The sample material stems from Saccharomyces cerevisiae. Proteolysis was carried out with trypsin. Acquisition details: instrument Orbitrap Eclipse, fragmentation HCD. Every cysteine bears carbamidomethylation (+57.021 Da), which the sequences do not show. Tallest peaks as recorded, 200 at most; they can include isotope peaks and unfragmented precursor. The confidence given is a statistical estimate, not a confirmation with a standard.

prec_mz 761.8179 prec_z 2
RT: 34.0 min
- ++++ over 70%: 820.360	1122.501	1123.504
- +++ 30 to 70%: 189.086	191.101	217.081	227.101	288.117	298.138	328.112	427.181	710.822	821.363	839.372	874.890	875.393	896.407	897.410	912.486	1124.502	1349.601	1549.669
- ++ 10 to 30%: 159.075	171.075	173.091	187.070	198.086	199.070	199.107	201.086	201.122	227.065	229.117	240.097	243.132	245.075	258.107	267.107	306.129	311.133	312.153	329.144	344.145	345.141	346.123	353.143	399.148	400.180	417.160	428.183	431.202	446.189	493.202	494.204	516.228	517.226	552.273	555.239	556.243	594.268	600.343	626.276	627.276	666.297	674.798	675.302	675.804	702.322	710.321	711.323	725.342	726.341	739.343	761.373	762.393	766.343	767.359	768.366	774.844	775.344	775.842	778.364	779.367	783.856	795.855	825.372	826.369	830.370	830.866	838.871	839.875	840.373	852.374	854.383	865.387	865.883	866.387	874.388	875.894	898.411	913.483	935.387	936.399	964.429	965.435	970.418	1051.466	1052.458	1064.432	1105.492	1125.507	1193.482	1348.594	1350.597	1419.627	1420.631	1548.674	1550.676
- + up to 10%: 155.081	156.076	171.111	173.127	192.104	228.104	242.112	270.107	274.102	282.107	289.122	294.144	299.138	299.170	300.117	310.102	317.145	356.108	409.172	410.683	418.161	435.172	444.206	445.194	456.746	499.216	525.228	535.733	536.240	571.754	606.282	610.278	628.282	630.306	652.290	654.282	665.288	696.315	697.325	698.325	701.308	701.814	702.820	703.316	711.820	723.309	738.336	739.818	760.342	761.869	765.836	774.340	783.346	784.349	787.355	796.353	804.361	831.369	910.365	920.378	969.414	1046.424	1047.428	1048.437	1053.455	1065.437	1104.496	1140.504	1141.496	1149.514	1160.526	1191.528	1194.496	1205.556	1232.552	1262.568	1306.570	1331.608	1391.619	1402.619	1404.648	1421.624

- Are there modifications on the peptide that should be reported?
  No, nothing to report.

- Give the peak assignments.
  156.076: y1
189.086: a2
199.070: b2-H2O
217.081: b2
267.107: y2-NH3
312.153: b3-H2O
410.683: y6++
431.202: y3
594.268: y4
723.309: y5
820.360: y6
821.363: y6 isotope
935.387: y7
936.399: y7 isotope
1046.424: y8-H2O
1047.428: y8-H2O isotope
1048.437: y8-H2O 2nd isotope
1064.432: y8
1065.437: y8 isotope
1193.482: y9
1306.570: y10

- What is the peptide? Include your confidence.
  ESIEEDPEYFQH
Certainty: near certain

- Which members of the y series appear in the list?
  y1, y3, y4, y5, y6, y7, y8, y9 and y10.

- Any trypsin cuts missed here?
  None present.